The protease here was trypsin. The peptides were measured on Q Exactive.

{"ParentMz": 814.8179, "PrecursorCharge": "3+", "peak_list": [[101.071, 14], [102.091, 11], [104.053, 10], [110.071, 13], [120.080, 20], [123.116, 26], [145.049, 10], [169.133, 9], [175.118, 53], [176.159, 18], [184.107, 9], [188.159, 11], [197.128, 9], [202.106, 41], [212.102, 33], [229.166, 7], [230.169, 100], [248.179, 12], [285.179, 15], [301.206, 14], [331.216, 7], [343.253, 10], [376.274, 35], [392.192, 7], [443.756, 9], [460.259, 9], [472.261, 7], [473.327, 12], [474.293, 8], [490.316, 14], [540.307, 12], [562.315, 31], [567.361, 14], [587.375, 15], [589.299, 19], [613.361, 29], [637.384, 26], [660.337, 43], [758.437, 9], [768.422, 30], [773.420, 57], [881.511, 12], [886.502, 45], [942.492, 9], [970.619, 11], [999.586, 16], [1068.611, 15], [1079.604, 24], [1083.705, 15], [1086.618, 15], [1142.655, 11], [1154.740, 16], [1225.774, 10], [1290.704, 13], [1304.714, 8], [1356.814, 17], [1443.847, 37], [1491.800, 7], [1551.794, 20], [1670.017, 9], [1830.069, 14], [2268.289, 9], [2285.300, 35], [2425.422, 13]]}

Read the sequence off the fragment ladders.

Precursor (3+) at m/z 814.8179: neutral mass 2441.432 Da.

Reading from the C-terminal end, the y series starts at water plus a proton (19.018):
y1 175.118: +156.100 = R
y ion 613.361: +438.243 = a stretch of undetermined residues
y ion 970.619: +357.258 = K(+229.16)
y ion 1083.705: +113.086 = L/I
y ion 1154.740: +71.035 = A
y ion 1225.774: +71.034 = A
y ion 1356.814: +131.040 = M
y ion 1443.847: +87.033 = S
y ion 1670.017: +226.170 = possibly L/I + L/I
Beyond the last y ion, up to the whole peptide (MH+): 772.42 = a stretch of undetermined residues

b ions: N-terminus first, starting mass one proton (1.007):
b1 331.216: +330.209 = T with the terminal +229.16
b2 460.259: +129.043 = E
b3 589.299: +129.040 = E
b4 660.337: +71.038 = A
b5 773.420: +113.083 = L/I
b6 886.502: +113.082 = L/I
b7 999.586: +113.084 = L/I
b8 1086.618: +87.032 = S
b ion 1830.069: +743.451 = a stretch of undetermined residues

Result: (tmt)-TEEALLLSMAALK(tmt)[438.243 Da]R, incomplete where a mass is shown. L stands for leucine or isoleucine, which have the same mass.

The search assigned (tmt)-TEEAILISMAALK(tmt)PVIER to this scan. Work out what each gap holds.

The gap of 438.243 is PVIE, calculated 438.248.
Whole peptide: calculated 2441.433 Da, measured 2441.432.

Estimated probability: 99%
Peaks accounted for: 175.118 y1, 613.361 y5, 970.619 y6, 1083.705 y7, 1154.740 y8, 1225.774 y9, 1356.814 y10, 1443.847 y11, 1670.017 y13, 331.216 b1, 460.259 b2, 589.299 b3, 660.337 b4, 773.420 b5, 886.502 b6, 999.586 b7, 1086.618 b8, 1830.069 b13, 1068.611 b8-H2O, 104.053 M immonium, 230.169 intact tag